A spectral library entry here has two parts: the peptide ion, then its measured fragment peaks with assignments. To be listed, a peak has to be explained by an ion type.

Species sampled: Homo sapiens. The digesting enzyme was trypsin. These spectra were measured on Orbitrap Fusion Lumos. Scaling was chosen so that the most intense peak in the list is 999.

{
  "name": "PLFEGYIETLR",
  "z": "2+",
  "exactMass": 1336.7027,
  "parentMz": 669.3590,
  "mz_array": [1240.660, 1127.576, 1110.560, 1109.566, 980.507, 962.497, 851.464, 794.443, 707.342, 679.347, 631.379, 544.278, 518.294, 497.204, 487.256, 459.261, 390.203, 389.251, 372.224, 358.213, 334.140, 288.203, 277.119, 261.160, 249.124, 233.165, 211.144, 183.150, 175.119, 120.081],
  "intensity_array": [235, 999, 18, 15, 481, 47, 591, 117, 23, 23, 139, 16, 93, 11, 80, 37, 12, 76, 10, 140, 27, 18, 67, 34, 44, 53, 631, 907, 75, 70],
  "label": ["y10", "y9", "y9-H2O 13C", "y9-H2O", "y8", "y8-H2O", "y7", "y6", "b6", "a6", "y5", "b5", "y4", "internal-FEGY", "b4", "a4", "internal-LFE", "y3", "y3-NH3", "b3", "internal-FEG", "y2", "internal-FE", "internal-LF", "internal-FE-CO", "internal-LF-CO", "b2", "a2", "y1", "F immonium"]
}
Chance of being right: 99%

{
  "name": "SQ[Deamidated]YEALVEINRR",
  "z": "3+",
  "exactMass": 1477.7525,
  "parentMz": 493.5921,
  "mz_array": [953.552, 882.517, 786.460, 769.432, 696.368, 687.859, 687.361, 670.364, 631.847, 623.336, 550.315, 485.793, 477.234, 450.275, 428.236, 393.733, 364.150, 331.220, 293.113, 279.677, 265.118, 217.082, 199.071, 189.087, 185.129, 175.119, 136.076],
  "intensity_array": [26, 15, 15, 44, 61, 73, 57, 53, 999, 18, 311, 284, 17, 64, 30, 34, 57, 47, 66, 16, 59, 181, 21, 301, 15, 57, 153],
  "label": ["y8-NH3", "y7-NH3", "y6", "y6-NH3", "y11++", "y11-NH3++", "y11-H2O++", "y5-NH3", "y10++", "y10-NH3++", "y9++", "y8++", "internal-YEAL", "y7++", "y3-NH3", "y6++", "internal-YEA", "y2", "internal-Q[Deamidated]Y", "y4++", "internal-Q[Deamidated]Y-CO", "b2", "b2-H2O", "a2", "internal-AL", "y1", "Y immonium"]
}
Chance of being right: 99%